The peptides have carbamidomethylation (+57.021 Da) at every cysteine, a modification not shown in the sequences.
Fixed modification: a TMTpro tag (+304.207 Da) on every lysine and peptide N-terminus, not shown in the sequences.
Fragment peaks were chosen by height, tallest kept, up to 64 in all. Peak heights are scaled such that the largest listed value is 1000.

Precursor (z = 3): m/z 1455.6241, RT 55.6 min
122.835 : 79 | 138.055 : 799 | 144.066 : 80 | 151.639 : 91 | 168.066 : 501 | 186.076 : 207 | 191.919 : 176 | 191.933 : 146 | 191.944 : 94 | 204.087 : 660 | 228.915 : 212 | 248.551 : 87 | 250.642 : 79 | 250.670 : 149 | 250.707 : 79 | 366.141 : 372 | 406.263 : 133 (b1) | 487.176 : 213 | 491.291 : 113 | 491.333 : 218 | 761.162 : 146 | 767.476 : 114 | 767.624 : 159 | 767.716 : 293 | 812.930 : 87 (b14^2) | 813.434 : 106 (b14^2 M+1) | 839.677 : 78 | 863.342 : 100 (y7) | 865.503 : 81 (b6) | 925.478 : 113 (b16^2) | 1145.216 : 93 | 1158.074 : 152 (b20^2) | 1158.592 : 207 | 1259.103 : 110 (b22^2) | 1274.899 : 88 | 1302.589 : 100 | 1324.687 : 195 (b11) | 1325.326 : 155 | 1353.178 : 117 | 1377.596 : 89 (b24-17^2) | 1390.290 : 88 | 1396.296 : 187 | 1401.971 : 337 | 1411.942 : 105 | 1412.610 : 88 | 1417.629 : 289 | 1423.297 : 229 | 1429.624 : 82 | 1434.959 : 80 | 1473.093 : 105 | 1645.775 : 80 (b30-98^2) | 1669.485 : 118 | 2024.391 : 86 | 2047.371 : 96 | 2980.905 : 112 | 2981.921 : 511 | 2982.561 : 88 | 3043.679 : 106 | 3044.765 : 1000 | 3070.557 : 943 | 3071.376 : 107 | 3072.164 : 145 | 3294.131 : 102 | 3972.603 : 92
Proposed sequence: TASLTSASSVDGSRPQPCAHSDS(+79.97)SEGM(+15.99)GQVNHTMEVSC
Posterior probability: 30%
Not ruled out: TASLTSASSVDGSRPQPCAHSDSS(+79.97)EGM(+15.99)GQVNHTMEVSC [25%]; anything else [45%]
Observed mass: 4363.850 Da

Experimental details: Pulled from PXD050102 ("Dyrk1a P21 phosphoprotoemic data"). Organism(s): Mus musculus. Experimental condition: material: whole brain; time: postnatal day 21; extract: phosphopeptide immunoaffinity enrichment. The proteins had been digested by trypsin. Mass spectrometer: Orbitrap Fusion. Fragmentation method: HCD.